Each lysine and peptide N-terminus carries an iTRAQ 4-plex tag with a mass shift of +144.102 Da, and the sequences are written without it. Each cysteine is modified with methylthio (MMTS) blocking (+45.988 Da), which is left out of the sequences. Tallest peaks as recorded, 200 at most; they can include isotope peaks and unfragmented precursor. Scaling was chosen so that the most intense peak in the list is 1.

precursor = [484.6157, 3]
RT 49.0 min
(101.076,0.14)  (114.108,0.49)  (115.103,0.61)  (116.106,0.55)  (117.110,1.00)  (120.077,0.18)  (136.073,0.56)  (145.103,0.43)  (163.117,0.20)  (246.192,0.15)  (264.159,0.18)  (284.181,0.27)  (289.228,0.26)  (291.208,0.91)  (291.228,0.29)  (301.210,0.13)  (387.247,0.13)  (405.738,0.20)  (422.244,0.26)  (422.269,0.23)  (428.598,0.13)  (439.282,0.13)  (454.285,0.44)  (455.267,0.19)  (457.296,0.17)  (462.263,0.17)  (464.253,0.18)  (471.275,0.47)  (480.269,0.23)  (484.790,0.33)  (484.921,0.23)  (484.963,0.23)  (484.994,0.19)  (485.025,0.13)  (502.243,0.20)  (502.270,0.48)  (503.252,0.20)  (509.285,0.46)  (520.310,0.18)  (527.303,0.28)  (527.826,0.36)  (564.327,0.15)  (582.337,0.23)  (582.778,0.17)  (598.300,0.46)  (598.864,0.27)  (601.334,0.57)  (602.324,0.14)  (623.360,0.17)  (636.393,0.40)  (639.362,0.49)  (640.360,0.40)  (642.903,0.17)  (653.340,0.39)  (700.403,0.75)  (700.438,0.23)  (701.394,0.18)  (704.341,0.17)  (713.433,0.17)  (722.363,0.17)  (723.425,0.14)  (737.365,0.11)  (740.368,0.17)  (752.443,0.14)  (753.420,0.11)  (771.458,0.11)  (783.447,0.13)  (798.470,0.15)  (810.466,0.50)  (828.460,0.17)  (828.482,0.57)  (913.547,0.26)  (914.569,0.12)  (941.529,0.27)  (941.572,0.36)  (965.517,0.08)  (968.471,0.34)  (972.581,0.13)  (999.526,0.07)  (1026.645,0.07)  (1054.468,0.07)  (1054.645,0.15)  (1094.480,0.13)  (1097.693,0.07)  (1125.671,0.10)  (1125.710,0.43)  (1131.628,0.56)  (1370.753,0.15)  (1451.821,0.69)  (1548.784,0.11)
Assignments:
  454.285 y2
  582.337 y3
  639.362 y4
  752.443 y5
  502.270 b3
  601.334 b4
  700.403 b5
  564.327 y3-18
  114.108 reporter
  115.103 reporter
  116.106 reporter
  117.110 reporter
  640.360 y4 13C
Candidate peptides:
- LEDVVIGQYK [0.99]
PTMs: only the fixed ones | Intensity explained: 26% | Measured neutral mass: 1450.825 Da | Order not shown by the fragments: L1-D3, Y9-K10

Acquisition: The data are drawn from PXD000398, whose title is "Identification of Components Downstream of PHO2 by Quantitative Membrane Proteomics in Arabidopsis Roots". Sample species: Arabidopsis thaliana. Proteolysis: trypsin. Data acquired on TripleTOF 5600.